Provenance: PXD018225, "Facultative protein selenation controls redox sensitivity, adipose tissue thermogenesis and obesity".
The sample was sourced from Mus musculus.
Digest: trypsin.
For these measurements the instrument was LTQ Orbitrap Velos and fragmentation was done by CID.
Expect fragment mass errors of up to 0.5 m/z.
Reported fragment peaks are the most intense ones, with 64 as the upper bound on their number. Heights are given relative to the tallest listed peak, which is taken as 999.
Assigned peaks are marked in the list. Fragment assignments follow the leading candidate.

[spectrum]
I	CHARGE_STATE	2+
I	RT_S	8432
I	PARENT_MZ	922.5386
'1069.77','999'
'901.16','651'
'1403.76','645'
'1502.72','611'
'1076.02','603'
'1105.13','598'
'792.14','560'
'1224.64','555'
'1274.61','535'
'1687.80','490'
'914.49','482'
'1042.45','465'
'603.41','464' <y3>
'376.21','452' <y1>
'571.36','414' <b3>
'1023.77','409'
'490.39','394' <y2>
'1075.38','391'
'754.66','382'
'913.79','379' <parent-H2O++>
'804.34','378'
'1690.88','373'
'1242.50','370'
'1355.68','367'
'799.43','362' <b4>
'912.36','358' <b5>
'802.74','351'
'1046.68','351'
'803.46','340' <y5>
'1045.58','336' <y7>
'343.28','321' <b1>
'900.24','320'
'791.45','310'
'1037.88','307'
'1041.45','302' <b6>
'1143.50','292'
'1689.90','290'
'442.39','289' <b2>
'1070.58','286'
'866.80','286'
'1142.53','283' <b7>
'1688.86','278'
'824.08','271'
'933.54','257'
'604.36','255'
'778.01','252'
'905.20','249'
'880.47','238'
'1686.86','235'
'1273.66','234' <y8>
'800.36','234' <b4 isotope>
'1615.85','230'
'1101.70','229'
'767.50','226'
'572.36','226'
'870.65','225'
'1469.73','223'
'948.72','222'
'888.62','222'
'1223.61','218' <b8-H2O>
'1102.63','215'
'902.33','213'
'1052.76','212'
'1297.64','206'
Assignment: [TMT6plex]-LVEC[Nethylmaleimide]LETVLNK[TMT6plex], 0.99
Calculated mass: 1843.0531 Da; Explained intensity: 24%; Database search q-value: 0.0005; Source protein: AP-2 complex subunit alpha-1 (Ap2a1, P17426); Residues: 280-290; Protein's organism: Mus musculus; Residues the ladder does not order: none